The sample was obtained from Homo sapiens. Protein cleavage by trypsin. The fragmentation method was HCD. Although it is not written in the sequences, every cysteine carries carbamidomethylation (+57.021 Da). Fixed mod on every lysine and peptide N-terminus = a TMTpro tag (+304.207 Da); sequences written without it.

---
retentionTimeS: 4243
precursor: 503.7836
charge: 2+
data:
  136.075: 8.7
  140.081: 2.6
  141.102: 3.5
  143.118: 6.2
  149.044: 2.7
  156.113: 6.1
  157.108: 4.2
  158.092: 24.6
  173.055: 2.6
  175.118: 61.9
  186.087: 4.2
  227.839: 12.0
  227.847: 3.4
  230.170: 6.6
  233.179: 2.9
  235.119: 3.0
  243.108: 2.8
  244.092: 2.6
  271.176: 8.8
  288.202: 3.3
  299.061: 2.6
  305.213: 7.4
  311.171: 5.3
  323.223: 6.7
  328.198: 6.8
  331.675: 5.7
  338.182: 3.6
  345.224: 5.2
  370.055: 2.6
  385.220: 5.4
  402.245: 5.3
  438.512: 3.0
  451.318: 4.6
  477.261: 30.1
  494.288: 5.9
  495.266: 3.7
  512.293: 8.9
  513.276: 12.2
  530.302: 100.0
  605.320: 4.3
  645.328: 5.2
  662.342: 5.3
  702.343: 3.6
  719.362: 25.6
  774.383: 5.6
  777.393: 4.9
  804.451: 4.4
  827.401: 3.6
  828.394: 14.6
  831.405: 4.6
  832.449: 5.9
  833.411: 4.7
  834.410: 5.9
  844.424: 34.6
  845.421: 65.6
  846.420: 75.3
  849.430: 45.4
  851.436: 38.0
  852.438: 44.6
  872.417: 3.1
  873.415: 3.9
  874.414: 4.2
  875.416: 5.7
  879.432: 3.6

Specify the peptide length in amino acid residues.
7 amino acid residues.

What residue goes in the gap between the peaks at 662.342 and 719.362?
The difference is 57.020, which corresponds to glycine (G), residue mass 57.021.

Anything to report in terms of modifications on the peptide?
No, none to report.

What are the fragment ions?
ion	m/z
y1 +R	175.118
y2 +L	288.202
y3 +G	345.224
y4 +G	402.245
y5 +Q	530.302
y6 +D	645.328
b2 +GD	477.261
b3 +Q	605.320
b4 +G	662.342
b5 +G	719.362
b6 +L	832.449
y1-18	157.108
y1-17	158.092
y2-17	271.176
y3-17	328.198
y4-17	385.220
y5-17	513.276
b5-17	702.343
a6	804.451
prec-17^2	495.266
internal QGG	243.108
whole tag	305.213

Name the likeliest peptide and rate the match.
GDQGGLR, confident, 99%

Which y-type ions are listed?
y1, y2, y3, y4, y5 and y6.

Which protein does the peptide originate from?
Semaphorin-4D (SEMA4D, Q92854), residues 259 to 265.

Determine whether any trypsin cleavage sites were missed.
No missed sites.